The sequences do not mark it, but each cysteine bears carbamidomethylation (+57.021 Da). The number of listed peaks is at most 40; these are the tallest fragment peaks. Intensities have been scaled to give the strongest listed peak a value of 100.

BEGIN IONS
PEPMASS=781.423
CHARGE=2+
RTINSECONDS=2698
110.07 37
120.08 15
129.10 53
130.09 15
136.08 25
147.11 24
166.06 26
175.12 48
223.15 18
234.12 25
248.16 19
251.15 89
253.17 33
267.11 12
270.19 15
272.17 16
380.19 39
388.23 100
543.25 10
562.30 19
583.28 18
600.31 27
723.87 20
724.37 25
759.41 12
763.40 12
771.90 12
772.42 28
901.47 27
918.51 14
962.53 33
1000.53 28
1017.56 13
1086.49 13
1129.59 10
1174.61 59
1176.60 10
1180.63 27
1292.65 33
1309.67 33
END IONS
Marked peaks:
y3: 388.23
b10: 1174.61
y1: 175.12
b2-NH3: 253.17
y11: 1292.65
b8: 962.53
prec-H2O++: 772.42
y9: 1000.53
y8: 901.47
y5: 600.31
imm(Y): 136.08
b4: 562.30
y5-NH3: 583.28
b2: 270.19
y10: 1129.59
Possible identities:
1. LRYEVSTIPDNVR, 0.99
Elemental formula: C68H112N20O22
Share of listed intensity explained: 46%
Backbone bonds with an ion: 7 of 12
From protein: Cytochrome b-c1 complex subunit 2, mitochondrial (100124277, A0A7M6UFT2)
Position in protein: 153-165
Species: Nasonia vitripennis
Stretches of unproven order: L1-R2, S6-I8, P9-D10, N11-V12

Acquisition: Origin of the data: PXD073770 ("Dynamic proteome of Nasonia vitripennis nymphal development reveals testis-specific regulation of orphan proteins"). The specimen is from Nasonia vitripennis. Digestion was done with trypsin. The instrument in this experiment was Q Exactive HF.